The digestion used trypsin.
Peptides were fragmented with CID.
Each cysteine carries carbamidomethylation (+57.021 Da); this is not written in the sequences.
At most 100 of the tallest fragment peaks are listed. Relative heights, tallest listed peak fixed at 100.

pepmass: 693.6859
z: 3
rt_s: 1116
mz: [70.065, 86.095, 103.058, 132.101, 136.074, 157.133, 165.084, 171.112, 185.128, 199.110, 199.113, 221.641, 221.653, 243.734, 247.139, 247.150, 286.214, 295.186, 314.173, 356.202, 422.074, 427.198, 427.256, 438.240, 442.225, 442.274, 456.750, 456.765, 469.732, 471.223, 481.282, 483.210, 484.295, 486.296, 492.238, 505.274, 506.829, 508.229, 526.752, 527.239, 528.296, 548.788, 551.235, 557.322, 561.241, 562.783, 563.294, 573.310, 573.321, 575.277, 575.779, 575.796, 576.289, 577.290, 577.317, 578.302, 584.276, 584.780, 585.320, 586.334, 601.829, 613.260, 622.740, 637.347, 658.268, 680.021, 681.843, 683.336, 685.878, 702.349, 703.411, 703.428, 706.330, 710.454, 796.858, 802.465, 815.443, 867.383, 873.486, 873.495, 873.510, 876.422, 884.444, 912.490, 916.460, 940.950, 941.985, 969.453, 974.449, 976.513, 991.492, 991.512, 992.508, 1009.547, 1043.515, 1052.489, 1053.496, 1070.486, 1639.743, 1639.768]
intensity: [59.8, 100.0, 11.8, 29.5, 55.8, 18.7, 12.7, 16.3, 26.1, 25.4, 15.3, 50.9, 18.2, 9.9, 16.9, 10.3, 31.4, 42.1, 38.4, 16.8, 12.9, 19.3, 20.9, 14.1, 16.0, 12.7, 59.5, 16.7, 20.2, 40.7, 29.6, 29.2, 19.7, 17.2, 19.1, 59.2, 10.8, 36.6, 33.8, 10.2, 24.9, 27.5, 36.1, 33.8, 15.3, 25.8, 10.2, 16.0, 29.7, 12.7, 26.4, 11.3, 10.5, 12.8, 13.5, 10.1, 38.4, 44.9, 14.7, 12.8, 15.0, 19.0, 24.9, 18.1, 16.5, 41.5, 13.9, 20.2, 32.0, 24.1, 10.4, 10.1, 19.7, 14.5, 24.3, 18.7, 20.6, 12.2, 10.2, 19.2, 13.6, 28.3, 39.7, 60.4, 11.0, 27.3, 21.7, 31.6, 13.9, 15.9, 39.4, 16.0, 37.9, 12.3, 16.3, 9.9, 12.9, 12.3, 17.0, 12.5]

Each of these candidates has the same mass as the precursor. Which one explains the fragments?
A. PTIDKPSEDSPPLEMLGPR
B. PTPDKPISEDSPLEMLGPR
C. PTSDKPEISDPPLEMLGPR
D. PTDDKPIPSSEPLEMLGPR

A
Match counts for b and y ions: 16 for A, 10 for B, 14 for C and 10 for D.

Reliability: 99%
Ion assignments:
mz,ion
442.274,y4
221.641,y4++
573.321,y5
702.349,y6
815.443,y7
912.490,y8
456.750,y8++
1009.547,y9
505.274,y9++
548.788,y10++
884.444,y16++
991.492,y18++
199.110,b2
492.238,b9++
1070.486,b10
584.276,b11++
992.508,y9-NH3
1052.489,b10-H2O
526.752,b10-H2O++
527.239,b10-NH3++
575.277,b11-H2O++
171.112,a2
442.225,internal KPSE
471.223,internal PLEM
70.065,imm(P)
86.095,imm(L/I)
584.780,b11++ isotope
1053.496,b10-H2O isotope